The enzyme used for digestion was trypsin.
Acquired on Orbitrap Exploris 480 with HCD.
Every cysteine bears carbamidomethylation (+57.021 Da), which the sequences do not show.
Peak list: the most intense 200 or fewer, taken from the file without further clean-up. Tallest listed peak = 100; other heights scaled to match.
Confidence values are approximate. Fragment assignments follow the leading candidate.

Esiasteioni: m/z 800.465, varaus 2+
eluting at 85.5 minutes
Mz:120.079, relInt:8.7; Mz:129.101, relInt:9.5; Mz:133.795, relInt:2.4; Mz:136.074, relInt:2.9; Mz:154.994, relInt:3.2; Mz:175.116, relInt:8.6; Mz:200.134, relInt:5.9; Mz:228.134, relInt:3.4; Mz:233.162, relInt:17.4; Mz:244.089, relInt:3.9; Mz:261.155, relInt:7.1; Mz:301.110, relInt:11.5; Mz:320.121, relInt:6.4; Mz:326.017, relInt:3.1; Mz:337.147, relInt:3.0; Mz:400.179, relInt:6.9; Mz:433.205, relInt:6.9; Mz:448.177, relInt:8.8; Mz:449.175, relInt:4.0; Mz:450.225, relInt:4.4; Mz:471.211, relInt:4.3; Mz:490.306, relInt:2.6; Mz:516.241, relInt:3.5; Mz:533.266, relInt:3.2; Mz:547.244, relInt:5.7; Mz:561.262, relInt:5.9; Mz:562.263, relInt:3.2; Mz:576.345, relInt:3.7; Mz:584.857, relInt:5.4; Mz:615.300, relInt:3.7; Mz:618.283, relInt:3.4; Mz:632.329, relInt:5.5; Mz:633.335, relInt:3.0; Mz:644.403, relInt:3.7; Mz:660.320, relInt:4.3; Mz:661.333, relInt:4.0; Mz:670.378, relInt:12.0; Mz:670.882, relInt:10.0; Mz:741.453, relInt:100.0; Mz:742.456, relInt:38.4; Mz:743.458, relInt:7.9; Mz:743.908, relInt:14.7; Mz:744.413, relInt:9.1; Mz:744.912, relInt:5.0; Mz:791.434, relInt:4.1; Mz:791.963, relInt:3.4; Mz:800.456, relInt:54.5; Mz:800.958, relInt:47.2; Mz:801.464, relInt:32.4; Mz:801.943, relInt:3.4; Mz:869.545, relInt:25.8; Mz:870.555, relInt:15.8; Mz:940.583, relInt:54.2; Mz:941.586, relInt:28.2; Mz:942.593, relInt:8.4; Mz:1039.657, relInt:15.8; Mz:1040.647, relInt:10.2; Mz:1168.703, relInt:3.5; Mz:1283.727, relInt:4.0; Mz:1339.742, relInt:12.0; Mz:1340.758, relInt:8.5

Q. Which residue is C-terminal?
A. R = arginine.

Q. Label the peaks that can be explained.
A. y1 +R = 175.116; y6 = 644.403; y7 +P = 741.453; y8 +K = 869.545; y9 +A = 940.583; y10 +V = 1039.657; y13 +GDQ = 1339.742; y13^2 = 670.378; y14^2 +F = 743.908; b2 +IF = 261.155; b4 +GD = 433.205; b5 +Q = 561.262; b6 +V = 660.320; a2 = 233.162; a5 = 533.266; a6 = 632.329; prec-H2O^2 = 791.434; prec^2 = 800.456; internal QV = 228.134; internal DQ = 244.089; internal GDQ = 301.110; internal FGD = 320.121; internal GDQV = 400.179; internal FGDQ = 448.177; imm. F = 120.079; b5 M+1 = 562.263; a6 M+1 = 633.335; y13^2 M+1 = 670.882; y7 M+1 = 742.456; y7 M+2 = 743.458; y14^2 M+1 = 744.413; y14^2 M+2 = 744.912; prec^2 M+1 = 800.958; prec^2 M+2 = 801.464; y8 M+1 = 870.555; y9 M+1 = 941.586; y9 M+2 = 942.593

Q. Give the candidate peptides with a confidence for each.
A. {"IFGDQVAKPGSIIVR": "99%"}